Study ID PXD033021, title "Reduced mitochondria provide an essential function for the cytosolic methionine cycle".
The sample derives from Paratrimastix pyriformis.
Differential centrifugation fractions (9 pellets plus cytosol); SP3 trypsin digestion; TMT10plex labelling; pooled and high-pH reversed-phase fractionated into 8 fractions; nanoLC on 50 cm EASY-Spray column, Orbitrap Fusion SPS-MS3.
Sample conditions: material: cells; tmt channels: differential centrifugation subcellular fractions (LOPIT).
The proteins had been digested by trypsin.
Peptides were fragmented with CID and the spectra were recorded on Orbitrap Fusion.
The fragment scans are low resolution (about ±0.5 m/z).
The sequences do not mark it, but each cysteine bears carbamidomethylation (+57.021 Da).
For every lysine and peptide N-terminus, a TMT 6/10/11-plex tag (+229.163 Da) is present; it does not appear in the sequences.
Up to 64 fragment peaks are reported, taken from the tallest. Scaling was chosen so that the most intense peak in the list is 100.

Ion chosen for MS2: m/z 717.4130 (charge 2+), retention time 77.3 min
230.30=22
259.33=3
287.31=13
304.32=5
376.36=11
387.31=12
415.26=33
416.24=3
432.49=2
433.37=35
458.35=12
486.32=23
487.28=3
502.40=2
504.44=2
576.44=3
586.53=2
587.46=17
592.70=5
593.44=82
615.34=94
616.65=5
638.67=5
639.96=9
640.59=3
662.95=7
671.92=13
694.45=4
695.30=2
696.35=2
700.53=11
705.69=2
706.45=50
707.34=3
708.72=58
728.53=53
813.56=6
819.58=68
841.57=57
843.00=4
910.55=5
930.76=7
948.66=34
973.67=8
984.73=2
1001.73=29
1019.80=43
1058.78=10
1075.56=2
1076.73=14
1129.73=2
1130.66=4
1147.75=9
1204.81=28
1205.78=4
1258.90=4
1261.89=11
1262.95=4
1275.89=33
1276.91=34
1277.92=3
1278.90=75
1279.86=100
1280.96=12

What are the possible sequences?
GQAELLCGK
How sure: secure

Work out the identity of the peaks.
615.34: b4
593.44: y3
819.58: y5
708.72: parent-18^2+
841.57: b6
728.53: b5
706.45: y4
1019.80: y7
433.37: y2
948.66: y6
415.26: b2
1001.73: b7 or y7-18
486.32: b3
587.46: a4
287.31: b1
387.31: a2
458.35: a3
376.36: y1
700.53: a5
1058.78: b8
1147.75: y8
973.67: a7
813.56: a6
1130.66: y8-17
487.28: b3 isotope
707.34: y4 isotope
259.33: a1
416.24: b2 isotope
576.44: y3-17
1129.73: y8-18

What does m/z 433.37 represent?
Assignment for m/z 433.37: y2, i.e. the last 2 residues (GK), charge 1+.

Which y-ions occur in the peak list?
y1, y2, y3, y4, y5, y6, y7 and y8.

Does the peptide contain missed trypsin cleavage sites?
Missed sites: 0.

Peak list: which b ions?
b1, b2, b3, b4, b5, b6 and b8.